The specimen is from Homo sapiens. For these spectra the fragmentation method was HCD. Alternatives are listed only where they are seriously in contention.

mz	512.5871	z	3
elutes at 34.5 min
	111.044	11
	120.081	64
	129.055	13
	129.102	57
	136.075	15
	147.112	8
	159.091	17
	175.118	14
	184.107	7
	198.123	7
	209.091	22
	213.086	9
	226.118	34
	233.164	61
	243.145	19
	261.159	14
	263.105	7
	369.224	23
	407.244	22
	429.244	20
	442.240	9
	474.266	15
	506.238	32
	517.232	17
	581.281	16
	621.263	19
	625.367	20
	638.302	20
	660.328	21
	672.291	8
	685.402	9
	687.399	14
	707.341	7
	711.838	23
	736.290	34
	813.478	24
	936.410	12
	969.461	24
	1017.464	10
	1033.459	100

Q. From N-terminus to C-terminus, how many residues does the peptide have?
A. Residue count: 13.

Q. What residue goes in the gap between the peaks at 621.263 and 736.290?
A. Observed 115.027, residue mass 115.027, matched to aspartate (D).

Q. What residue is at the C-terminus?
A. Methionine, written M.

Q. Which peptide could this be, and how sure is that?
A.
#1 LFNKPSIDDSRPM(+15.99) - firm, 99%

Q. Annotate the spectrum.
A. 1033.459 -> y9, 120.081 -> imm(F), 233.164 -> a2, 736.290 -> y6, 506.238 -> y4, 969.461 -> y9-CH4SO, 711.838 -> y12^2, 638.302 -> y11^2, 621.263 -> y5, 243.145 -> b2-H2O, 517.232 -> y9^2, 581.281 -> y10^2, 261.159 -> b2, 936.410 -> y8, 442.240 -> y4-CH4SO, 672.291 -> y6-CH4SO, 263.105 -> y2

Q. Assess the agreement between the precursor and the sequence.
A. The error is -3.6 ppm relative to the theoretical m/z of 512.5889.

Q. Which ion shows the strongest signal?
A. m/z: 1033.459 | Ion: y9 | Description: the last 9 residues (PSIDDSRPM), charge 1+

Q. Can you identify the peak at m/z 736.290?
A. At m/z 736.290 the ion is y6, which denotes the last 6 residues (DDSRPM), charge 1+.

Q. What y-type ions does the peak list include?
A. y2, y4, y5, y6, y8, y9, y10, y11 and y12.